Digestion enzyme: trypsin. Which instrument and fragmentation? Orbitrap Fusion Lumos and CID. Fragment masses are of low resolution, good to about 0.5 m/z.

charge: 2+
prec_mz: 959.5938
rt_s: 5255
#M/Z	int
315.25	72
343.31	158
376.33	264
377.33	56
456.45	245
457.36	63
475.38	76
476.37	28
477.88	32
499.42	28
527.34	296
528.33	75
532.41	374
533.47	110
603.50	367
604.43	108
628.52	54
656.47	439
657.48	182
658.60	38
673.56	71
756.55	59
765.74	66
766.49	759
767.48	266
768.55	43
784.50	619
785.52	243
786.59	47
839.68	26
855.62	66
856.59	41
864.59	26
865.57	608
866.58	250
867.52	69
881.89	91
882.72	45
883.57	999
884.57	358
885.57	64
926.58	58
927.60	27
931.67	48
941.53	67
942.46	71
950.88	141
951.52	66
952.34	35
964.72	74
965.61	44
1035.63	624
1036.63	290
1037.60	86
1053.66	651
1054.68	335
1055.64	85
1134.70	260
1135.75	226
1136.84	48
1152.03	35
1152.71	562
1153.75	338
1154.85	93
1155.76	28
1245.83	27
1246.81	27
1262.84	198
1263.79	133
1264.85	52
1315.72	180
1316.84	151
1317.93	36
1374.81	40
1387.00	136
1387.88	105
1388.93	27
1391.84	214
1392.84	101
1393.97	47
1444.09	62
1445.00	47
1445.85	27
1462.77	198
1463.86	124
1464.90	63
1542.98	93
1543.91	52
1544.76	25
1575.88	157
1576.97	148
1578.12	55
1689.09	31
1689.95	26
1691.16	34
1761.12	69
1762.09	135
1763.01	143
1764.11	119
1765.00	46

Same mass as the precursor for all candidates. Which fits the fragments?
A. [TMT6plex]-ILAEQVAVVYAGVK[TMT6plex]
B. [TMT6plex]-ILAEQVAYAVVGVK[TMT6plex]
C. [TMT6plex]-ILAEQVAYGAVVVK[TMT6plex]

A: [TMT6plex]-ILAEQVAVVYAGVK[TMT6plex].

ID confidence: 0.99
Identified fragments:
ion	m/z
a1	315.25
b1	343.31
y1	376.33
y1 isotope	377.33
b2	456.45
y2	475.38
y2 isotope	476.37
a3	499.42
b3	527.34
b3 isotope	528.33
y3	532.41
y3 isotope	533.47
y4	603.50
y4 isotope	604.43
a4	628.52
b4	656.47
b4 isotope	657.48
a5	756.55
y5	766.49
b5	784.50
b5 isotope	785.52
a6	855.62
y6	865.57
b6	883.57
b6 isotope	884.57
a7	926.58
p-H2O++	950.88
y7	964.72
y7 isotope	965.61
y8	1035.63
b8	1053.66
b8 isotope	1054.68
y9	1134.70
b9	1152.71
b9 isotope	1153.75
y10-NH3	1245.83
y10	1262.84
y10 isotope	1263.79
b10	1315.72
b10 isotope	1316.84
y11-NH3	1374.81
y11	1391.84
y11 isotope	1392.84
y12	1462.77
y12 isotope	1463.86
b13	1542.98
b13 isotope	1543.91
y13	1575.88
y13 isotope	1576.97